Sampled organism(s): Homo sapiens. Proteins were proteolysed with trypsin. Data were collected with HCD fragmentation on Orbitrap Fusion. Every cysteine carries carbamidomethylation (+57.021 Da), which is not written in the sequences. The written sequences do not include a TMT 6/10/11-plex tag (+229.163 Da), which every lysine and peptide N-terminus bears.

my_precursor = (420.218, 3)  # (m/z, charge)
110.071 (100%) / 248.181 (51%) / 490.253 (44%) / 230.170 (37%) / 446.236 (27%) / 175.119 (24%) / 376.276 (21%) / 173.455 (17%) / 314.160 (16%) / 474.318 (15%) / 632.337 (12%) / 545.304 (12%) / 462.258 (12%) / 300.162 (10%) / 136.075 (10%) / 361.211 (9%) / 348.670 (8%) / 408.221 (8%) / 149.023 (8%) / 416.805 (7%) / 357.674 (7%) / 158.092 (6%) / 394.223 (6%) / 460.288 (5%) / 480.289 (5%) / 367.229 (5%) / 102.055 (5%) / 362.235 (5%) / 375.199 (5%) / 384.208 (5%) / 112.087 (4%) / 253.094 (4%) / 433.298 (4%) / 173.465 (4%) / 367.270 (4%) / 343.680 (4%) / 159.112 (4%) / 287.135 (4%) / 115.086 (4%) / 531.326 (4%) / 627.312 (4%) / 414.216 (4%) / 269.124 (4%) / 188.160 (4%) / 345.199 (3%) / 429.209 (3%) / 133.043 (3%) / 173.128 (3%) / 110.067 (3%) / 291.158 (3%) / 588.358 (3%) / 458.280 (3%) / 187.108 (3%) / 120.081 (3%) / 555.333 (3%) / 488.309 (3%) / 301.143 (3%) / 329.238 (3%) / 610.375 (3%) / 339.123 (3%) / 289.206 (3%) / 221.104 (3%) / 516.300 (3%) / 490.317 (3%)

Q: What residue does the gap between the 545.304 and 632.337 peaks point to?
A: The observed gap, 87.033, agrees with the residue mass of serine (S), 87.032.

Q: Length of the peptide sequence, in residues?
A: Length: 9 residues.

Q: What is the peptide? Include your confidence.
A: MEHSVAAER (confidence 99%)

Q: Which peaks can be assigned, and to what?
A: 102.055 -> Imm-E, 110.071 -> Imm-H, 112.087 -> Imm-R-NH3, 158.092 -> y1-NH3, 159.112 -> internal-SV-CO, 175.119 -> y1, 187.108 -> internal-SV, 230.170 -> whole tag, 287.135 -> y2-NH3, 314.160 -> b3++, 348.670 -> b4-H2O++, 357.674 -> b4++, 361.211 -> b1, 375.199 -> y3, 414.216 -> p-H2O+++, 429.209 -> y4-NH3, 446.236 -> y4, 462.258 -> a2, 490.253 -> b2, 545.304 -> y5, 627.312 -> b3, 632.337 -> y6

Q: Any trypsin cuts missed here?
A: Zero missed sites.

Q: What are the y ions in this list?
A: y1, y3, y4, y5 and y6.

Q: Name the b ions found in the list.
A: b1, b2, b3 and b4.